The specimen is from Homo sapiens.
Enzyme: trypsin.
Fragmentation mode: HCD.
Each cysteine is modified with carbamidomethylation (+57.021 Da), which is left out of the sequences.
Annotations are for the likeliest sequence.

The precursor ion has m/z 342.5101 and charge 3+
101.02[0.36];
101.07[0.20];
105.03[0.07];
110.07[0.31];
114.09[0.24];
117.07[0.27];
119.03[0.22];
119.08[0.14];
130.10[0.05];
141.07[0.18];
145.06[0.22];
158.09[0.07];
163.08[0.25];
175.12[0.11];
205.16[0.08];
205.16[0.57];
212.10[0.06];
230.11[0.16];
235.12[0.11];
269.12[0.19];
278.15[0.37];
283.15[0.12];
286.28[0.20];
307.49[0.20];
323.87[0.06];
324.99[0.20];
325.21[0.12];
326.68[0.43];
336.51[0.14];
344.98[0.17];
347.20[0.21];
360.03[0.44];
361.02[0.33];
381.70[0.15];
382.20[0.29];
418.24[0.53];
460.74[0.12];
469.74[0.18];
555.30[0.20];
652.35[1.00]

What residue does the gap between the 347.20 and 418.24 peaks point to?
Gap of 71.04 observed, consistent with residue mass 71.04 for alanine (A).

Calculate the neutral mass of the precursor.
By the relation M = (m/z − 1.00728) × 3, M is 1024.508 Da.

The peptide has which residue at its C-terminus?
R (arginine).

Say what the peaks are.
imm(Q) = 101.07, imm(H) = 110.07, a2 = 117.07, b2 = 145.06, y1-NH3 = 158.09, y1 = 175.12, internal-TQ-H2O = 212.10, internal-TQ = 230.11, internal-PH = 235.12, y5++ = 278.15, y6++ = 326.68, precursor-H2O+++ = 336.51, y3 = 347.20, y7-H2O++ = 381.70, y7-NH3++ = 382.20, y4 = 418.24, y9-H2O++ = 460.74, y9++ = 469.74, y5 = 555.30, y6 = 652.35

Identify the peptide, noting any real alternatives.
SGTQPHAATR
Match probability: 0.99

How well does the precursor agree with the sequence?
The m/z should be 342.5089 in theory, so the error is +3.4 ppm.

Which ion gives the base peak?
m/z 652.35 is assigned as y6, that is, the last 6 residues (PHAATR), charge 1+.